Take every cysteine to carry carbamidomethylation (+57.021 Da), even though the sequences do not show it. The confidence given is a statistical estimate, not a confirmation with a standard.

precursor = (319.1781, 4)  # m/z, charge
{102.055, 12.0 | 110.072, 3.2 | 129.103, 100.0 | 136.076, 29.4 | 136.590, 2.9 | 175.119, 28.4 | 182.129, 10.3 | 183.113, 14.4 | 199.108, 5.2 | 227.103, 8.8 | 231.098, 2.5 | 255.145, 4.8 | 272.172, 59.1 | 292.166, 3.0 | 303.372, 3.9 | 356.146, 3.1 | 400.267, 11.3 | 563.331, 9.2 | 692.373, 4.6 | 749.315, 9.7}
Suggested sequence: QVKPEEYKPR
Confidence in the match: firm
Could also be: none
Formula: C57H92N16O17
Mass error: +0.5 ppm
Explained intensity: 56%
Stretches of unproven order: Q1-E5
Peaks accounted for: {"immonium E": 102.06, "immonium Y": 136.08, "y_2^2": 136.59, "y_1": 175.12, "internal PE-CO": 199.11, "internal PE": 227.10, "y_2-NH3": 255.15, "y_2": 272.17, "internal YK": 292.17, "internal PEE": 356.15, "y_3": 400.27, "y_4": 563.33, "y_5": 692.37}

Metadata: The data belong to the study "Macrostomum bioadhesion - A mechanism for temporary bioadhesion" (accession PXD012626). organism=Macrostomum lignano. Conditions of this sample: strain: DV1; material: tail tissue; extract: deglycosylated. Digestion protease: trypsin. Which instrument and fragmentation? Q Exactive and HCD.